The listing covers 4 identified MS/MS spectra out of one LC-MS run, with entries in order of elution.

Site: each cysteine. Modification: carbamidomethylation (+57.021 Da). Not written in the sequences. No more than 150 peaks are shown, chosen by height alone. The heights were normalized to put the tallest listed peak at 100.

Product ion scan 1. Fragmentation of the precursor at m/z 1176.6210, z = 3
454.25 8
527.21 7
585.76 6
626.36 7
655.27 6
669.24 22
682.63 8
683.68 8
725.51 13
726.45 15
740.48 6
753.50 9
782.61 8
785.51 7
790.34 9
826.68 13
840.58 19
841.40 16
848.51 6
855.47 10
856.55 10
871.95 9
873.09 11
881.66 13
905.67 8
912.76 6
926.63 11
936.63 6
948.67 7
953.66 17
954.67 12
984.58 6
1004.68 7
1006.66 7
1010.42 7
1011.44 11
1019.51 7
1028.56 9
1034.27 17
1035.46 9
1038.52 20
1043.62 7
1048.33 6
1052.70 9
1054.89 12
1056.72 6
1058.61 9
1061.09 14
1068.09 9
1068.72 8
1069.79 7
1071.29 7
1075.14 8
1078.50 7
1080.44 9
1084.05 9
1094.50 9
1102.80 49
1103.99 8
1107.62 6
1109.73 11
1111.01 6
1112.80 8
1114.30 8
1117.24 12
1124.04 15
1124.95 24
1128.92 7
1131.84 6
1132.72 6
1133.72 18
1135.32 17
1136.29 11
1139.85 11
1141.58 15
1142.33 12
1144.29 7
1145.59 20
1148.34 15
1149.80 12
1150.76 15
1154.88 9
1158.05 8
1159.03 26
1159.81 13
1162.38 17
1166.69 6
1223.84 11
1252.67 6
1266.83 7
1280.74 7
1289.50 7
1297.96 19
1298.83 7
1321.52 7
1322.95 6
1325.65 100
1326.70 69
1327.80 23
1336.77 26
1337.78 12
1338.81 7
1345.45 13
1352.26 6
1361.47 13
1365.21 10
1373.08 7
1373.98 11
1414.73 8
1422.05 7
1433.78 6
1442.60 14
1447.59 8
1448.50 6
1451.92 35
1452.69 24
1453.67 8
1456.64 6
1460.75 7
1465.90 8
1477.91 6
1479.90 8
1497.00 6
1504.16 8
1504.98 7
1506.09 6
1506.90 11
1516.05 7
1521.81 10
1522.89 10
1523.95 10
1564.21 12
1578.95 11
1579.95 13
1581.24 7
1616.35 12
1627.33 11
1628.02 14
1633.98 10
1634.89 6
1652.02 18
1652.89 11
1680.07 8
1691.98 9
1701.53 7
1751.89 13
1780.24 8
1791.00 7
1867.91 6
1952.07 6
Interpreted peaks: y5 (626.36), y6 (725.51), y8 (953.66), y9 (1052.70), y10 (1166.69), y12 (1336.77), y12++ (669.24), y14 (1521.81), y22++ (1159.03), y26++ (1373.08), b13 (1325.65), b15 (1479.90), b15++ (740.48), b16 (1578.95), b16++ (790.34), b17 (1680.07), b29++ (1451.92), b32++ (1627.33), y8-NH3 (936.63), y13-NH3 (1433.78), y15-NH3 (1633.98), y7 or b17++ (840.58), y8 isotope (954.67), b13 isotope (1326.70), y12 isotope (1337.78), y14 isotope (1522.89), b16 isotope (1579.95), y15-NH3 isotope (1634.89)
Ranking:
#1 DANEAVALSARNIPGVTVVEANGINVLDVVNHEK | 0.90
Modified residues: none
Share of listed intensity explained: 29%
Backbone bonds with an ion: 14 of 33

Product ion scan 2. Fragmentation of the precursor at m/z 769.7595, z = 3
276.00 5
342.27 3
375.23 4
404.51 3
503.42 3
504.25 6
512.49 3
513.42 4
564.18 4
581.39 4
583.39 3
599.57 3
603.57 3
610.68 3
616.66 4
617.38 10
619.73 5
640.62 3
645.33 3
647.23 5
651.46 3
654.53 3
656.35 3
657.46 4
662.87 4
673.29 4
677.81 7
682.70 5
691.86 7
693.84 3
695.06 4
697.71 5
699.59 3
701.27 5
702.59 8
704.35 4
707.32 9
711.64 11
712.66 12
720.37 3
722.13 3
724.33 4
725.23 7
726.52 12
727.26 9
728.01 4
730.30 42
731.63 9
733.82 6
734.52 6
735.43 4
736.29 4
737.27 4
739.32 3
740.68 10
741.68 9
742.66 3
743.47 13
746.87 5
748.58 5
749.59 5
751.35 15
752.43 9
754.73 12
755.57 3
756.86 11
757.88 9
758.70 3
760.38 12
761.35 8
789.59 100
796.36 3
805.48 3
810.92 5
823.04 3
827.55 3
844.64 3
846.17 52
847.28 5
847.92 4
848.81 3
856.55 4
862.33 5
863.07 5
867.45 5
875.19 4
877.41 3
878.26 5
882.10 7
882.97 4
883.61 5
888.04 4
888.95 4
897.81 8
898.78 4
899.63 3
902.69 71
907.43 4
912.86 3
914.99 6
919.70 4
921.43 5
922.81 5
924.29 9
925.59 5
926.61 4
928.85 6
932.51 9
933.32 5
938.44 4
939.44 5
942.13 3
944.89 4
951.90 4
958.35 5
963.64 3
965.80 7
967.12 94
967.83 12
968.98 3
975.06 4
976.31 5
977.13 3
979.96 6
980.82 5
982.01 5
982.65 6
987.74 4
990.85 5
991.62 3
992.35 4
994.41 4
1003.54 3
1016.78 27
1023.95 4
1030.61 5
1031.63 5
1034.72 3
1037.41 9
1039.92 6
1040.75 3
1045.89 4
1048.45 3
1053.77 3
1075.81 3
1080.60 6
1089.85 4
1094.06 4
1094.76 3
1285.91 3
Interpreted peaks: y13++ (712.66), y16++ (846.17), y17++ (902.69), y18++ (967.12), y19++ (1016.78), y20+++ (727.26), b4 (375.23), b5 (504.25), b6 (617.38), b7 (730.30), b8 (827.55), b15++ (760.38), b18++ (924.29), y7 or y15++ (789.59)
Ranking:
#1 GAFVEILPGVEGLVHISQISNK | 0.99
Modified residues: none
Share of listed intensity explained: 40%
Backbone bonds with an ion: 10 of 21

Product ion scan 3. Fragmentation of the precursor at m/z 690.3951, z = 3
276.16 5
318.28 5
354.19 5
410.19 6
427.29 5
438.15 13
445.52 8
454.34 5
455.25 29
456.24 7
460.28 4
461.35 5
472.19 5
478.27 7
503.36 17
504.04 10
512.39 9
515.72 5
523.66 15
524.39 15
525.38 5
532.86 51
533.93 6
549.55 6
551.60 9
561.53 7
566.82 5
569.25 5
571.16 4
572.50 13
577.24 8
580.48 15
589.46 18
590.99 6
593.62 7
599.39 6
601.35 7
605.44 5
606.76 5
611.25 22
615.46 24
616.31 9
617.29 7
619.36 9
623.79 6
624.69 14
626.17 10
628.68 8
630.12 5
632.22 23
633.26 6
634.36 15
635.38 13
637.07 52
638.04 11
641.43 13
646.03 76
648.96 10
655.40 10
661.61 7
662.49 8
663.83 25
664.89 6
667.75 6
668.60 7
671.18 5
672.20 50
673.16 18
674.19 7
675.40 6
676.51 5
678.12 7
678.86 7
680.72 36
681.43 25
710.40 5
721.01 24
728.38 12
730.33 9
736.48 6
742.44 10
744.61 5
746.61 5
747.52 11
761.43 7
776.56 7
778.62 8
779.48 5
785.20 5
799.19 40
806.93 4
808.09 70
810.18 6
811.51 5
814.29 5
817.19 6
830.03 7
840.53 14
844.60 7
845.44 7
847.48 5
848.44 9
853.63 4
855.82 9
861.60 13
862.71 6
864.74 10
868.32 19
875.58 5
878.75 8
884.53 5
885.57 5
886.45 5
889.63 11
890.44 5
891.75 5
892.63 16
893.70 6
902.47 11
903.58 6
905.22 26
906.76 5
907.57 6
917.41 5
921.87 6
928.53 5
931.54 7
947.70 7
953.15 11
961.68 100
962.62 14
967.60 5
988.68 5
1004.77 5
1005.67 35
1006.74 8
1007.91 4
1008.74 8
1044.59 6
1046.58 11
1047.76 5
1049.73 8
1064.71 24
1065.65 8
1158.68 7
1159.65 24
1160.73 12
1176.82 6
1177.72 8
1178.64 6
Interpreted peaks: y4 (512.39), y5 (611.25), y6 (710.40), y7 (811.51), y8 (868.32), y9 (967.60), y10 (1064.71), y10++ (532.86), y11 (1177.72), y11++ (589.46), y12++ (646.03), y15++ (808.09), y16++ (864.74), b5 (455.25), b8 (778.62), b9 (892.63), b10 (1005.67), b10++ (503.36), b14++ (680.72), b15++ (730.33), b18++ (905.22), b19++ (961.68), y15-H2O++ (799.19), b5 isotope (456.24), b9 isotope (893.70), b10 isotope (1006.74), y10 isotope (1065.65), y11 isotope (1178.64)
Ranking:
#1 VGNALPLINIPVGTVVHNIE | 0.99
Modified residues: none
Share of listed intensity explained: 38%
Backbone bonds with an ion: 13 of 19

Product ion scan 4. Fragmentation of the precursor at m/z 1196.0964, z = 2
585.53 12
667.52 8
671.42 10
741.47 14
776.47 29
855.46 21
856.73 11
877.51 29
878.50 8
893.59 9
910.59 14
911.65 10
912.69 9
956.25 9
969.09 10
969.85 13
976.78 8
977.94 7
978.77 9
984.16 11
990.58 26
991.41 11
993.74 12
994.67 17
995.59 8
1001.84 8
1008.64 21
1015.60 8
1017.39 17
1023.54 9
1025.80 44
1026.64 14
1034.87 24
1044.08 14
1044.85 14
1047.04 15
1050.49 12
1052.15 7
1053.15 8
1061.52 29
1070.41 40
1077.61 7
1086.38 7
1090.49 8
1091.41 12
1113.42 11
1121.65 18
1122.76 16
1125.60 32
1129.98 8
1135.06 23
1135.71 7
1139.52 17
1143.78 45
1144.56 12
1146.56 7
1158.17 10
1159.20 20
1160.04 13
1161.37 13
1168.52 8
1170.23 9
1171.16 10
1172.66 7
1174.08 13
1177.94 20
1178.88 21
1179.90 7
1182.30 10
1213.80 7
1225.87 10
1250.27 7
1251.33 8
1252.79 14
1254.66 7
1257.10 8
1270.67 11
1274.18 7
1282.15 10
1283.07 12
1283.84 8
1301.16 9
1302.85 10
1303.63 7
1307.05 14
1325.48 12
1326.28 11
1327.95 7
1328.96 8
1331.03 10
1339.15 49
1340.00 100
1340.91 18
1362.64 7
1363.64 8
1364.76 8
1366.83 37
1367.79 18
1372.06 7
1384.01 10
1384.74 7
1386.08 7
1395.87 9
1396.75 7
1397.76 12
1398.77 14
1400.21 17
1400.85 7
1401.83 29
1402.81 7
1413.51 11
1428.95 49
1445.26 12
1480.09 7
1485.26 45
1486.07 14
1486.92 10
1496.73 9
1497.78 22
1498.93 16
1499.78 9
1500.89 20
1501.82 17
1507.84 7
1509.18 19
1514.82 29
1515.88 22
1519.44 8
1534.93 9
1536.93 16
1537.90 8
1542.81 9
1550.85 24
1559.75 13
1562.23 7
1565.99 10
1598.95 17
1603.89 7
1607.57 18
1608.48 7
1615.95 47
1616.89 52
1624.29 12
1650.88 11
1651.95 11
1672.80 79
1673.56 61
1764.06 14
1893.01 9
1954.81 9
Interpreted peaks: y8 (776.47), y9 (877.51), y10 (990.58), y12 (1252.79), y13 (1366.83), y15 (1536.93), y16 (1650.88), y17 (1764.06), y18 (1893.01), b7 (741.47), b8 (855.46), b10 (1025.80), b11 (1139.52), b12 (1254.66), b13 (1401.83), b14 (1514.82), b15 (1615.95), b16 (1672.80), b10-NH3 (1008.64), b11-H2O (1121.65), b13-NH3 (1384.74), b14-H2O (1496.73), b14-NH3 (1497.78), y9 isotope (878.50), y10 isotope (991.41), b10 isotope (1026.64), b11-H2O isotope (1122.76), y13 isotope (1367.79), b13 isotope (1402.81), b14-NH3 isotope (1498.93), b14 isotope (1515.88), y15 isotope (1537.90), b15 isotope (1616.89), y16 isotope (1651.95)
Ranking:
#1 AVEQAELNGLNDFLTGPNAIAFS | 0.99
Modified residues: none
Share of listed intensity explained: 31%
Backbone bonds with an ion: 11 of 22

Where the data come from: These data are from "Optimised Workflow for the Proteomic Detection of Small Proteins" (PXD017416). Organism(s): Bacillus subtilis subsp. subtilis str. 168. Experimental condition: strain: 168 trp+; material: cells (intracellular proteins); extract: Lys-C digest; method: LTQ Orbitrap Elite, CID. Fragmented using CID. Fragments were measured at unit resolution, so match them within 0.5 m/z.